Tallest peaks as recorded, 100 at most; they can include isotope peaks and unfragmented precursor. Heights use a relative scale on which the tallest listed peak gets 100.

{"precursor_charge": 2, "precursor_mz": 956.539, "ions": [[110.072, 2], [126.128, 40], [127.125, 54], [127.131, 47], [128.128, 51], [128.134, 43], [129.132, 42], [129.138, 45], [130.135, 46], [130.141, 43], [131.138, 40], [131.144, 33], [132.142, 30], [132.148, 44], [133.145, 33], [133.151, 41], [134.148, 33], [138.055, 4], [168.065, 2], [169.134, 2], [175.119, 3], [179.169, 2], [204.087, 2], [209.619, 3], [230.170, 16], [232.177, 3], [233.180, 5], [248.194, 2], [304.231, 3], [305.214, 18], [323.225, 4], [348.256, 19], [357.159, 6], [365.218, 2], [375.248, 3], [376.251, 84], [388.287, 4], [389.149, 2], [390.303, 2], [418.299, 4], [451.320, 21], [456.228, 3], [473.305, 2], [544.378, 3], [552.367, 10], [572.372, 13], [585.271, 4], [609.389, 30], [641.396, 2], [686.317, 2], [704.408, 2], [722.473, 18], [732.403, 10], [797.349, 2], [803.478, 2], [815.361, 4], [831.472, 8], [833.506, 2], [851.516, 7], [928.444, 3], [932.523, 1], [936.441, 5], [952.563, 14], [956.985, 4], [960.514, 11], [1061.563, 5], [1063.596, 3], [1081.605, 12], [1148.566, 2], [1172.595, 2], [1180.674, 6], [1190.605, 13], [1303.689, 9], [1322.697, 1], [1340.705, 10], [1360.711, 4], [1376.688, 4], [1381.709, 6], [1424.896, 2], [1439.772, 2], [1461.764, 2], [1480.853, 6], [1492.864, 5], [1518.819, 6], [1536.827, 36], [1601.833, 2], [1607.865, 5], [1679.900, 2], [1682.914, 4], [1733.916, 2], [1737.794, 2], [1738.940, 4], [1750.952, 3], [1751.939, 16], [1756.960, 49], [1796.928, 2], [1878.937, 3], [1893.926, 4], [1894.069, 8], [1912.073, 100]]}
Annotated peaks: [(451.320, "y1"), (552.367, "y2"), (609.389, "y3"), (722.473, "y4"), (851.516, "y5"), (952.563, "y6"), (1081.605, "y7"), (1180.674, "y8"), (1340.705, "y9"), (1439.772, "y10"), (1536.827, "y11"), (376.251, "b1"), (473.305, "b2"), (572.372, "b3"), (732.403, "b4"), (831.472, "b5"), (960.514, "b6"), (1061.563, "b7"), (1190.605, "b8"), (1303.689, "b9"), (1360.711, "b10"), (1461.764, "b11"), (833.506, "y5-H2O"), (1063.596, "y7-H2O"), (1322.697, "y9-H2O"), (1518.819, "y11-H2O"), (1172.595, "b8-H2O"), (348.256, "a1"), (544.378, "a3"), (704.408, "a4"), (803.478, "a5"), (932.523, "a6"), (1912.073, "precursor"), (357.159, "int(PVC(+57.02))"), (389.149, "int(C(+57.02)VE)"), (456.228, "int(PVC(+57.02)V)"), (585.271, "int(PVC(+57.02)VE)"), (686.317, "int(PVC(+57.02)VET)"), (305.214, "tag ion"), (126.128, "reporter"), (127.125, "reporter"), (127.131, "reporter"), (128.128, "reporter"), (128.134, "reporter"), (129.132, "reporter"), (129.138, "reporter"), (130.135, "reporter"), (130.141, "reporter"), (131.138, "reporter"), (131.144, "reporter"), (132.142, "reporter"), (132.148, "reporter"), (133.145, "reporter"), (133.151, "reporter"), (134.148, "reporter")]
Candidate sequences:
1. (+304.21)-APVC(+57.02)VETELGTK(+304.21) (confidence 99%)
PTMs: a TMTpro tag on the N-terminus, carbamidomethylation on C4 and a TMTpro tag on K12; Chemical formula: C71[13C]14H144N16[15N]4O26S; Share of listed intensity explained: 84%; Cleavages seen: 11 of 11; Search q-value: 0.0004; Protein's organism: Python bivittatus; Precursor neutral mass: 1911.063 Da; Order not fixed by the main ion series: none

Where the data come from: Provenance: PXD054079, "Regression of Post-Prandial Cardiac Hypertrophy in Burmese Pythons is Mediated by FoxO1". Sample from Python bivittatus. The sample: material: heart ventricle tissue; mixed: pooled feeding timepoints (TMT multiplex). Protease: trypsin. The spectra were recorded on Q Exactive HF-X. Peaks come from MaxQuant's processed lists, in which most multiply charged fragments are given as 1+.